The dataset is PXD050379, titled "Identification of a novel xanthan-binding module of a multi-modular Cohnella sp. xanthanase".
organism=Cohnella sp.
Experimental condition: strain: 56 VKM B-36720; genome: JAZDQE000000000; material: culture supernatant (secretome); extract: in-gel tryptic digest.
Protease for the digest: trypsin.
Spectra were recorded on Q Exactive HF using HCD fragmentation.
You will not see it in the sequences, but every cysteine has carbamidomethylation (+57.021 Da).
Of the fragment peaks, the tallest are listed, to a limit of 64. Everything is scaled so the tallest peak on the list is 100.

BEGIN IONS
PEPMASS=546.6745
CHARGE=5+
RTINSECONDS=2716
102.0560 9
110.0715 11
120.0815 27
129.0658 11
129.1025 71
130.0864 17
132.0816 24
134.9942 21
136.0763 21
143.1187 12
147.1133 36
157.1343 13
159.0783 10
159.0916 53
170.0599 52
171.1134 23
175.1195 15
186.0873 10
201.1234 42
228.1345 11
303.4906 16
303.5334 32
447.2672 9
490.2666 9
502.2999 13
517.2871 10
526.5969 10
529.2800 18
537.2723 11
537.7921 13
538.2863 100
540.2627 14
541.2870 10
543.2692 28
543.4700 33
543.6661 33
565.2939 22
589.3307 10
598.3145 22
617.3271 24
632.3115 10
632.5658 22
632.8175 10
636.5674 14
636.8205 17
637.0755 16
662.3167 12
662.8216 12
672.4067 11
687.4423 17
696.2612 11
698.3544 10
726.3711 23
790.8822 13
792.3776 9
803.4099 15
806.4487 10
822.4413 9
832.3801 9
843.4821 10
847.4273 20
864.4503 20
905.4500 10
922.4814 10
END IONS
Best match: WDHEQQLVLEKNDKYWDAANVK
Certainty: fairly high
Modified residues: none | Formula: C123H181N33O38 | Precursor mass error: +4.2 ppm | Share of listed intensity explained: 40% | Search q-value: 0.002 | Measured neutral mass: 2728.336 Da
Fragment assignments:
129.1025,y1-H2O
159.0916,imm W
147.1133,y1
543.6661,prec-NH3^5 13C2
543.4700,prec-NH3^5 13C
543.2692,prec-NH3^5
617.3271,y6
726.3711,y12++
598.3145,y15+++
565.2939,y14+++
136.0763,imm Y
847.4273,y14++
130.0864,y1-NH3
803.4099,y7
502.2999,y5
790.8822,y13++
662.8216,y11++ 13C
662.3167,y11++
110.0715,imm H
696.2612,b5
102.0560,imm E